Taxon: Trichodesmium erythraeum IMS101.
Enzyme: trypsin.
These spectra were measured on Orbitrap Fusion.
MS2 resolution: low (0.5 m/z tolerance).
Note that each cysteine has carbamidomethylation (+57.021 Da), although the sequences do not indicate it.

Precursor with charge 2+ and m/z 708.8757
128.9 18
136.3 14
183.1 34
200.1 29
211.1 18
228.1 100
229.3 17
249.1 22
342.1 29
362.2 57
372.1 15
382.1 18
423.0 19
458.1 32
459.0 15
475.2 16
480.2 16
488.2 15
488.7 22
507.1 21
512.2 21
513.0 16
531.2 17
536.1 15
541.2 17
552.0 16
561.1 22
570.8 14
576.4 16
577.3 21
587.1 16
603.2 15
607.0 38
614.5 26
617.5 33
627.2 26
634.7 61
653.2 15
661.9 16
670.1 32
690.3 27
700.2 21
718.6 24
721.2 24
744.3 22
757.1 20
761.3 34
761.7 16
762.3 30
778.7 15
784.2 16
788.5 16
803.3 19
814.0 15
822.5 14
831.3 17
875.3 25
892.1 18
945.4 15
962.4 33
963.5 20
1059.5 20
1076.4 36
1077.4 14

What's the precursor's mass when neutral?
Taking the proton mass 1.00728 off the m/z and then multiplying by 2 gives 1415.737 Da.

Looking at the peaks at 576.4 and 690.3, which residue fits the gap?
Observed 113.9, residue mass 114.0, matched to asparagine (N).

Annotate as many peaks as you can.
362.2: y3 +SQK; 475.2: y4 +I; 576.4: y5 +T; 690.3: y6 +N; 761.3: y7 +A; 962.4: y9 +NS; 1076.4: y10 +N; 228.1: b2 +LN; 744.3: y7-NH3; 831.3: y8-NH3; 945.4: y9-NH3; 211.1: b2-NH3; 200.1: a2; 541.2: a5; 963.5: y9 13C; 1077.4: y10 13C

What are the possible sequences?
LNLNNSANTISQK 0.99

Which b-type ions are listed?
b2.

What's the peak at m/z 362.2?
At m/z 362.2: y3, corresponding to the last 3 residues (SQK), charge 1+.

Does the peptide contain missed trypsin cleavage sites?
The peptide contains none.